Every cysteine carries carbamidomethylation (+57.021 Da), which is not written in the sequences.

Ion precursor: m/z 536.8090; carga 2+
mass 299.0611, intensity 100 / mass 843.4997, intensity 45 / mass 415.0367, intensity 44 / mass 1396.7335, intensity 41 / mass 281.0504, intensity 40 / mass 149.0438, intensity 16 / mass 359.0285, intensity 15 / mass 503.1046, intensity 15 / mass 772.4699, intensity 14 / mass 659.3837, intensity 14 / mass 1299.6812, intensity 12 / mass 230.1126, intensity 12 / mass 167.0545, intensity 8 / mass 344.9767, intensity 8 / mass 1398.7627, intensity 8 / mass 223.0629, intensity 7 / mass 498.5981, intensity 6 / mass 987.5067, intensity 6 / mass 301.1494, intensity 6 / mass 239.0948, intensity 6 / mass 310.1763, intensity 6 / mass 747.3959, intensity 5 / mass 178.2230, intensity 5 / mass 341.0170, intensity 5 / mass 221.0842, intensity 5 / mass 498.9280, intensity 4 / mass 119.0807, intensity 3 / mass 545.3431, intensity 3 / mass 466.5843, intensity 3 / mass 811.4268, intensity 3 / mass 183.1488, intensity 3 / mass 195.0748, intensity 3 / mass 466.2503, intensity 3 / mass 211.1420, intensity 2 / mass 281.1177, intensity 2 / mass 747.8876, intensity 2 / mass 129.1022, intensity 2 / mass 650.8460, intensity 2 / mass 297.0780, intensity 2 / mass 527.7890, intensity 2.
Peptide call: TQALNSLVAR (90%)
Modified residues: none; Precursor error: -0.2 ppm; Explained intensity: 19%; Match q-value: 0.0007; Protein: GM14617p (Mccc1, Q9V9T5); Protein positions: 424-433; Measured neutral mass: 1071.603 Da; Stretches of unproven order: T1-Q2, S6-R10
Peak assignments:
- 843.4997: y8
- 772.4699: y7
- 659.3837: y6
- 230.1126: b2
- 301.1494: b3
- 545.3431: y5

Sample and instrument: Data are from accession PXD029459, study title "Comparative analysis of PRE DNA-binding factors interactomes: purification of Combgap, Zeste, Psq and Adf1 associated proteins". Source species: Drosophila melanogaster. Recorded for this sample: strain: S2 cells; material: nuclear extract; extract: immunoprecipitation eluate. The proteins had been digested by trypsin. Source instrument: Orbitrap Fusion Lumos.